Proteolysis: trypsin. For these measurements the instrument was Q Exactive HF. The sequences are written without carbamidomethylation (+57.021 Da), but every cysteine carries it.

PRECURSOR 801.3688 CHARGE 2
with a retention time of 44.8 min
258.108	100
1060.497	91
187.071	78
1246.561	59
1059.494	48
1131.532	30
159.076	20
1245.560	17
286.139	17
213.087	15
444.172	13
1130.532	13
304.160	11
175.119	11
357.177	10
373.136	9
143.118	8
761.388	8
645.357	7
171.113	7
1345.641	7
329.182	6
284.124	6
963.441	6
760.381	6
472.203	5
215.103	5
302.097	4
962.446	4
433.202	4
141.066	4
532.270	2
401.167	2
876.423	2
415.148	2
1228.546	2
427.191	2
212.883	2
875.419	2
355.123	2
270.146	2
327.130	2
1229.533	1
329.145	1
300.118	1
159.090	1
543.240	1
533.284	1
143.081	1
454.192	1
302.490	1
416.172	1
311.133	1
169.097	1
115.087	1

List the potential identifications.
DAAVDAPSDDIVEER - very strong

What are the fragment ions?
115.09 = AA-CO internal | 143.08 = AA internal | 143.12 = AV-CO internal | 159.08 = a2 | 169.10 = AP internal | 171.11 = AV internal | 175.12 = y1 | 187.07 = b2 | 215.10 = VD internal | 258.11 = b3 | 284.12 = DAP internal | 286.14 = AVD internal | 300.12 = PSD internal | 304.16 = y2 | 329.18 = a4 | 357.18 = b4 | 415.15 = PSDD internal | 416.17 = y3-NH3 | 433.20 = y3 | 454.19 = b5-H2O | 472.20 = b5 | 532.27 = y4 | 543.24 = b6 | 645.36 = y5 | 760.38 = y6 | 962.45 = y8 | 1059.49 = y9 | 1130.53 = y10 | 1245.56 = y11

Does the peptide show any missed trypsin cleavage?
Zero missed sites.

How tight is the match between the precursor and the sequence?
Calculated m/z: 801.3681; error: +0.9 ppm.

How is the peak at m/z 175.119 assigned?
The annotation at m/z 175.119 is y1, which stands for the last residue (R), charge 1+.

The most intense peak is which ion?
m/z 258.108, ion b3, the first 3 residues (DAA), charge 1+.